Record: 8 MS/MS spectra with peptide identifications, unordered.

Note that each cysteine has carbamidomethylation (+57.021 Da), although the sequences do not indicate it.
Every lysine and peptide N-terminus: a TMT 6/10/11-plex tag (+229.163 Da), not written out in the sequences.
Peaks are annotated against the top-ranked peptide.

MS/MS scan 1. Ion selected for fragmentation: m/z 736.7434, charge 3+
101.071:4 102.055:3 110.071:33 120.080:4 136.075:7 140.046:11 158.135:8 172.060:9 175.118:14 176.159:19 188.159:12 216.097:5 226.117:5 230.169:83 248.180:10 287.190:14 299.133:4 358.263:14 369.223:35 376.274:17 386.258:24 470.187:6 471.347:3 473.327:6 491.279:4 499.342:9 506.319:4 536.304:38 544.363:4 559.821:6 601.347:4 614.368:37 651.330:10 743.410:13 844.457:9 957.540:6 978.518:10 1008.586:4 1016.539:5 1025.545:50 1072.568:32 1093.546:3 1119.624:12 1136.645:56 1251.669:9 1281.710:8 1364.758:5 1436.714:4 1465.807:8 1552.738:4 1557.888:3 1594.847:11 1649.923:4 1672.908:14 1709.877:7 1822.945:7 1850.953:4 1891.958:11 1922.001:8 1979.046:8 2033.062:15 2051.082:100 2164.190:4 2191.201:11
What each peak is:
Q immonium	101.071
E immonium	102.055
tag ion	230.169
b1	287.190
a2	358.263
y1	376.274
b2	386.258
a3	471.347
b3	499.342
y2	536.304
y5-H2O++	559.821
internal DQK	601.347
b4	614.368
y3	651.330
b5	743.410
b6	844.457
b7	957.540
y4	1008.586
b8	1072.568
y5-NH3	1119.624
y5	1136.645
y6	1251.669
y7	1364.758
y8	1465.807
b10	1557.888
y9	1594.847
b11	1672.908
y10	1709.877
y11	1822.945
Sequences that fit:
- GVIDETLDQKDCK: 0.99

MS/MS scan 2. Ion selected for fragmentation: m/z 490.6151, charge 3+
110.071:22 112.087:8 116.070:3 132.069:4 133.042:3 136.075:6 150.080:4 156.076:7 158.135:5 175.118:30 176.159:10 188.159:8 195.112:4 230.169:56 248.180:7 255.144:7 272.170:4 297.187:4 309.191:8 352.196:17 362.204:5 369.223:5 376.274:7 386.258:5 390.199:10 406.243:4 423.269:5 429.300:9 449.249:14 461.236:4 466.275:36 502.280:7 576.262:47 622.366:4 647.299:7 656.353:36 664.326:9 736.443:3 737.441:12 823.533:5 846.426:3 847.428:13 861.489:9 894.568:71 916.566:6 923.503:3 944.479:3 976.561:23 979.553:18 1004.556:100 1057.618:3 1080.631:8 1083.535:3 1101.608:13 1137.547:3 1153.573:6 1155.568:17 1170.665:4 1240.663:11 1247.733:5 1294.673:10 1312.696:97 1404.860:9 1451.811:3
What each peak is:
R-NH3 immonium	112.087
C(cam) immonium	133.042
y1	175.118
internal PP	195.112
tag ion	230.169
y2-NH3	255.144
y2	272.170
y3-NH3	352.196
a1	362.204
y3	369.223
b1	390.199
internal AK	429.300
y4-NH3	449.249
b2	461.236
y4	466.275
b3	576.262
b4	647.299
y5	823.533
y6	894.568
a5	976.561
b5	1004.556
y8	1080.631
b6	1101.608
Sequences that fit:
- CADAKPPPR: 0.99

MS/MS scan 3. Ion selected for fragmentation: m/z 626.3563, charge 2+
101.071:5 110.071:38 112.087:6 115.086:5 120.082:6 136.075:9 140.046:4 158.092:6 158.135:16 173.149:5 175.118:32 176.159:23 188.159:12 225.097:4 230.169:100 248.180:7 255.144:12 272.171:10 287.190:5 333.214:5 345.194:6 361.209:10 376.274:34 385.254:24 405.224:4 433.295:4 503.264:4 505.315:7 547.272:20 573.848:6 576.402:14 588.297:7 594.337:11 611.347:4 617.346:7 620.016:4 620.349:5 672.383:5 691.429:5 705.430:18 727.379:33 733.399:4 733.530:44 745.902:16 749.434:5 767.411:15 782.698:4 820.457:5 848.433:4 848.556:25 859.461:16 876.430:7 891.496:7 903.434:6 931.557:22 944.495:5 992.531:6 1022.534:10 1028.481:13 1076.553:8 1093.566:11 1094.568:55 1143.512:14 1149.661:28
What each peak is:
tag ion	230.169
a1	333.214
b1	361.209
y1	376.274
y2	505.315
b3	547.272
p-H2O++	617.346
y4	705.430
y5	820.457
a6	848.433
b6	876.430
y6	891.496
Sequences that fit:
- MADSLEK: 0.90

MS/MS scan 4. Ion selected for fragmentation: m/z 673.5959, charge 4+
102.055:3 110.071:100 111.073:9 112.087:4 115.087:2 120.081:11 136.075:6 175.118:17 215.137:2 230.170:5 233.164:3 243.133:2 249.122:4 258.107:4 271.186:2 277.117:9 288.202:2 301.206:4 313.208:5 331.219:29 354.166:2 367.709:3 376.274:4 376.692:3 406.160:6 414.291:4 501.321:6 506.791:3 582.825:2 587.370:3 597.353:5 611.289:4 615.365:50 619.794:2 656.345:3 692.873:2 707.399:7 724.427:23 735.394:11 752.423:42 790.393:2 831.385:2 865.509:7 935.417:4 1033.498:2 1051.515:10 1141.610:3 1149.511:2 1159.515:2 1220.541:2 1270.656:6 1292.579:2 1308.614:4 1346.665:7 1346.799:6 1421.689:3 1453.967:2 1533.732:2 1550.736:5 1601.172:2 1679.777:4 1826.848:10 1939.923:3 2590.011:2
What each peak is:
E immonium	102.055
H immonium	110.071
H immonium isotope	111.073
R-NH3 immonium	112.087
F immonium	120.081
Y immonium	136.075
y1	175.118
internal EL-CO	215.137
tag ion	230.170
internal EL	243.133
internal FE-CO	249.122
internal AAD	258.107
internal FE	277.117
b1	301.206
y2-H2O	313.208
y2	331.219
b5-H2O++	367.709
internal FEE	406.160
b2	414.291
b3	501.321
b7++	506.791
a4	587.370
b4-H2O	597.353
b4	615.365
y5-H2O	656.345
a5	724.427
b5-NH3	735.394
b5	752.423
y14-H2O++	831.385
b6	865.509
y7-NH3	935.417
y8-H2O	1033.498
y8	1051.515
b8	1141.610
y9-NH3	1149.511
y10-NH3	1220.541
b9	1270.656
y11	1308.614
y12	1421.689
y13	1550.736
y14	1679.777
y15	1826.848
y16	1939.923
Sequences that fit:
- ALSNHLFEELAADVYDEVDRR: 0.99

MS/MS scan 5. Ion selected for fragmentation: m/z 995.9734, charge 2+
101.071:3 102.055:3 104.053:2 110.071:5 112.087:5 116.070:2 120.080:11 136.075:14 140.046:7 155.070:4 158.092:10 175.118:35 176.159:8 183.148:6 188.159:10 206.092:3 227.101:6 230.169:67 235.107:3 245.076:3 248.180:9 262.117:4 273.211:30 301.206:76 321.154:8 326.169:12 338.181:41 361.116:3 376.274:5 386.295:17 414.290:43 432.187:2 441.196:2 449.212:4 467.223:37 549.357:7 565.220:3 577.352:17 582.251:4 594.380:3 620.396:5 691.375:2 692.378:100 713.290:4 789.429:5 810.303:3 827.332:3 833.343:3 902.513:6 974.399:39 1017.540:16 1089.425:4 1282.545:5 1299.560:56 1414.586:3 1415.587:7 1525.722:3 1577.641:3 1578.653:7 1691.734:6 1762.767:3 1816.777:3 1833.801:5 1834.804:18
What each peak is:
E immonium	102.055
M immonium	104.053
R-NH3 immonium	112.087
F immonium	120.080
Y immonium	136.075
y1-NH3	158.092
y1	175.118
tag ion	230.169
internal DE	245.076
internal FN	262.117
a1	273.211
b1	301.206
y2-NH3	321.154
internal DPI	326.169
y2	338.181
internal NMD	361.116
a2	386.295
b2	414.290
internal DPID	441.196
y3-H2O	449.212
y3	467.223
a3	549.357
y4-NH3	565.220
b3	577.352
y4	582.251
b4	692.378
y5	713.290
b5	789.429
y6-NH3	810.303
y6	827.332
b6	902.513
y7	974.399
b7	1017.540
y8	1089.425
y10-NH3	1282.545
y10	1299.560
y11	1414.586
y12	1577.641
Sequences that fit:
- ALYDPIDFNMDEYR: 0.99

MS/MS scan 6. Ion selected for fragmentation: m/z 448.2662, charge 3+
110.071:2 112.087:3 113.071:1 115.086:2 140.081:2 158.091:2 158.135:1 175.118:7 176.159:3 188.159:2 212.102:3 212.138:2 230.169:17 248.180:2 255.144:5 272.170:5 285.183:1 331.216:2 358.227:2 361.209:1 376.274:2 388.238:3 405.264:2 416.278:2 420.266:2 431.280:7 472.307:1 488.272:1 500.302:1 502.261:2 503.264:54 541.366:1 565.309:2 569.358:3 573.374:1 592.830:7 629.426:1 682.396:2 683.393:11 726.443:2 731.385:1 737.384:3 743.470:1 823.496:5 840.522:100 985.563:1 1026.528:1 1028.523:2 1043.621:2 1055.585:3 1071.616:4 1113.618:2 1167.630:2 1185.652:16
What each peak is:
R-NH3 immonium	112.087
y1-NH3	158.091
y1	175.118
internal PN	212.102
tag ion	230.169
y2-NH3	255.144
y2	272.170
b1	331.216
b2	388.238
internal NK	472.307
b3	503.264
internal PNK	569.358
y3	629.426
y4-NH3	726.443
y4	743.470
y5-NH3	823.496
y5	840.522
a6	1043.621
b6	1071.616
Sequences that fit:
- TGDPNKPR: 0.99

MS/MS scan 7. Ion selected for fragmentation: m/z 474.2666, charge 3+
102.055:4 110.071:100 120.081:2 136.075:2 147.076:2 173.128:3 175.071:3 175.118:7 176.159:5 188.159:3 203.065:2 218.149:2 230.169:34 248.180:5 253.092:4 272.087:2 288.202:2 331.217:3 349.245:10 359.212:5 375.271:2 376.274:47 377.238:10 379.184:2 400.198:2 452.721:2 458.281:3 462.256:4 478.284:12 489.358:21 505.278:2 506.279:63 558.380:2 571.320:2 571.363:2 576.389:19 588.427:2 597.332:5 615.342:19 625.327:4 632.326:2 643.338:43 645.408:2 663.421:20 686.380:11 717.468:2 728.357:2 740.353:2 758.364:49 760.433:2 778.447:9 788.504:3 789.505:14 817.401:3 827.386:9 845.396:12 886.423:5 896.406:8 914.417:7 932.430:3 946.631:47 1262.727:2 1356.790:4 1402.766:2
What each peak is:
E immonium	102.055
H immonium	110.071
F immonium	120.081
internal SS-CO	147.076
internal SS	175.071
internal DS	203.065
tag ion	230.169
internal HD	253.092
a1	349.245
y1	376.274
b1	377.238
a2	478.284
y2	489.358
b2	506.279
y3-H2O	558.380
y3	576.389
a3	615.342
b3-H2O	625.327
b3	643.338
y4-H2O	645.408
y4	663.421
b4-H2O	740.353
b4	758.364
y5-H2O	760.433
y5	778.447
a5	817.401
b5-H2O	827.386
b5	845.396
b6-H2O	914.417
b6	932.430
Sequences that fit:
- FEHDSSLK: 0.99

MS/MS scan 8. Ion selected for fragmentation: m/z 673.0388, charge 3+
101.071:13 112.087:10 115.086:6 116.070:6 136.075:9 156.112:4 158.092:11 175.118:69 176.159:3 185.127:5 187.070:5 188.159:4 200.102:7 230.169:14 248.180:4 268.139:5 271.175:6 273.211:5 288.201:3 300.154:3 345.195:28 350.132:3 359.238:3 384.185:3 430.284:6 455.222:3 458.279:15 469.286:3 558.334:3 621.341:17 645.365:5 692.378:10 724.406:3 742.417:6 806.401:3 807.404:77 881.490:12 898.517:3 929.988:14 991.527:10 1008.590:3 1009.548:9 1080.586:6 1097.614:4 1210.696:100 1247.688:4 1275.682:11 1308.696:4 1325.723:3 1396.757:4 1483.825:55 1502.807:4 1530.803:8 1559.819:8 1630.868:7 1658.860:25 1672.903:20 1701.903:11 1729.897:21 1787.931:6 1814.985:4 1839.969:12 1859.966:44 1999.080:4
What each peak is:
Q immonium	101.071
R-NH3 immonium	112.087
Y immonium	136.075
y1-NH3	158.092
y1	175.118
internal LA	185.127
internal AD	187.070
internal AQ	200.102
tag ion	230.169
y2-NH3	271.175
y2	288.201
internal ADL	300.154
b1	345.195
internal YAD	350.132
y3	359.238
internal PSAQ	384.185
a2	430.284
internal PSAQA	455.222
b2	458.279
y4-H2O	469.286
y5	558.334
b3	621.341
y6	645.365
b4	692.378
y7-H2O	724.406
y7	742.417
b5	807.404
y8-NH3	881.490
y8	898.517
b7	991.527
y9-NH3	1009.548
y10-NH3	1080.586
y10	1097.614
y11	1210.696
a9	1247.688
b9	1275.682
y12-NH3	1308.696
y12	1325.723
y13	1396.757
a12	1502.807
b12	1530.803
y14	1559.819
a13	1630.868
b13	1658.860
y15	1672.903
a14	1701.903
b14	1729.897
Sequences that fit:
- DLYADLAQRPSAQAIR: 0.99

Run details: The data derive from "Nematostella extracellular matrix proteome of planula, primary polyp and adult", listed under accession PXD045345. Source species: Nematostella vectensis. Mesoglea decellularized with N-lauryl-sarcosinate and water washes; proteins solubilized in 1 M DTT at 90 °C, TCA precipitated, SP3 trypsin digestion, TMT10plex labelling pooled as TMT9plex, offline high pH RP fractionation, LC-MS/MS on Q Exactive. The peptides result from digestion with trypsin. Run on Q Exactive.